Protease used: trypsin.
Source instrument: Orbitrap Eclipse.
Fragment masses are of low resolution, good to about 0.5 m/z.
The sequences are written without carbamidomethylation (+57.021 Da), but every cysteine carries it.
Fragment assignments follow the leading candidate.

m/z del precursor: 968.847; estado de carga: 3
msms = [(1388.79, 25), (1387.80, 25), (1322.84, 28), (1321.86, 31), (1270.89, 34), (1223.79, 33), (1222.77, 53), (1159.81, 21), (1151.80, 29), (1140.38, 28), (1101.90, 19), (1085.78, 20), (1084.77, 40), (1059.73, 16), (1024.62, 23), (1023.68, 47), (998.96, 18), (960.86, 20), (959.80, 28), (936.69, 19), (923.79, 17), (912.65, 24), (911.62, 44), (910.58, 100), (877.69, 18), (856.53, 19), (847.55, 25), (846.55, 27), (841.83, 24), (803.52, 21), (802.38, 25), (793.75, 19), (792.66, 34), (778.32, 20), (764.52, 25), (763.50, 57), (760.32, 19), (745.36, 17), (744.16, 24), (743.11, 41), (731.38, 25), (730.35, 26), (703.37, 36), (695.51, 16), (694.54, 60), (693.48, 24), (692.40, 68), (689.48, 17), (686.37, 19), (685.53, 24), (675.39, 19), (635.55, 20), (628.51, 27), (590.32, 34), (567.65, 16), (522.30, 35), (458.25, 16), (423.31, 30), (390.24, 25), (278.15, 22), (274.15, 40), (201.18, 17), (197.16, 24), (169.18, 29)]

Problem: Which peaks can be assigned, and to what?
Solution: 423.31 [y3], 522.30 [y4], 635.55 [y5], 692.40 [y6], 763.50 [y7], 910.58 [y8], 1023.68 [y9], 1151.80 [y10], 1222.77 [y11], 1321.86 [y12], 1101.90 [y20++], 201.18 [b2], 590.32 [b5], 703.37 [b6], 802.38 [b7], 1387.80 [b12], 694.54 [b12++], 743.11 [b13++], 792.66 [b14++], 877.69 [b16++], 675.39 [y6-NH3 or a6], 693.48 [y6 isotope], 764.52 [y7 isotope], 911.62 [y8 isotope], 1024.62 [y9 isotope], 1223.79 [y11 isotope], 1322.84 [y12 isotope], 1388.79 [b12 isotope]

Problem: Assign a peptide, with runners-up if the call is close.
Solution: AEIM[Oxidation]EIVQQSKNPVVAQLFAGIVM[Oxidation]EK
Confidence: 99%

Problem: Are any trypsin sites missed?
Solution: 1; cleavage was missed after K11.

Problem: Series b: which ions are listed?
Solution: b2, b5, b6, b7, b12, b13, b14 and b16.

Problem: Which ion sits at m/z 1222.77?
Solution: m/z: 1222.77 | Ion: y11 | Description: the last 11 residues (AQLFAGIVMEK), charge 1+